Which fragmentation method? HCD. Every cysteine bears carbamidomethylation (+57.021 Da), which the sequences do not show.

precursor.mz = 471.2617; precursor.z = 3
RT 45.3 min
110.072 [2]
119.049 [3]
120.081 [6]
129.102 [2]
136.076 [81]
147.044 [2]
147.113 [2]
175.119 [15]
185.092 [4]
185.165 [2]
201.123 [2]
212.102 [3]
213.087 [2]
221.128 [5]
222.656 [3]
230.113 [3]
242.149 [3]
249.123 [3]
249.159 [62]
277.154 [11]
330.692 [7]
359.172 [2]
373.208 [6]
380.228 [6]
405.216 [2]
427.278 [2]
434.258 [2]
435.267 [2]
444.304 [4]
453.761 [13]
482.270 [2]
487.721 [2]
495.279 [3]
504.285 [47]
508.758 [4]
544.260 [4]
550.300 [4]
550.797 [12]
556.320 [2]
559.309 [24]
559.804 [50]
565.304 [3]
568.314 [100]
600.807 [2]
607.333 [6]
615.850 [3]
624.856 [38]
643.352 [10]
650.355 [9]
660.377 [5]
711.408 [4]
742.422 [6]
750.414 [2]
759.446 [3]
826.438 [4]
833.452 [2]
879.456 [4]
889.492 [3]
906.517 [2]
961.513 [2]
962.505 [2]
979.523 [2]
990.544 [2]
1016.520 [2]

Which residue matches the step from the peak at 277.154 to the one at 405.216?
The distance between the peaks is 128.062, which fits the residue mass of glutamine (Q), 128.059.

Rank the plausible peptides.
1) YLQTFVSEIRR 99%

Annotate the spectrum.
mz,ion
120.08,imm(F)
136.08,imm(Y)
175.12,y(1)
212.10,int. QT-H2O
221.13,int. TF-CO
222.66,y(3)²⁺
230.11,int. QT
242.15,int. LQ
249.12,int. TF
249.16,a(2)
277.15,b(2)
330.69,y(5)²⁺
380.23,y(6)²⁺
405.22,b(3)
427.28,y(3)-NH3
444.30,y(3)
453.76,y(7)²⁺
495.28,y(8)-H2O²⁺
504.29,y(8)²⁺
556.32,y(4)-NH3
559.31,y(9)-H2O²⁺
559.80,y(9)-NH3²⁺
568.31,y(9)²⁺
615.85,y(10)-H2O²⁺
624.86,y(10)²⁺
643.35,y(5)-NH3
660.38,y(5)
742.42,y(6)-NH3
759.45,y(6)
889.49,y(7)-NH3
906.52,y(7)
990.54,y(8)-NH3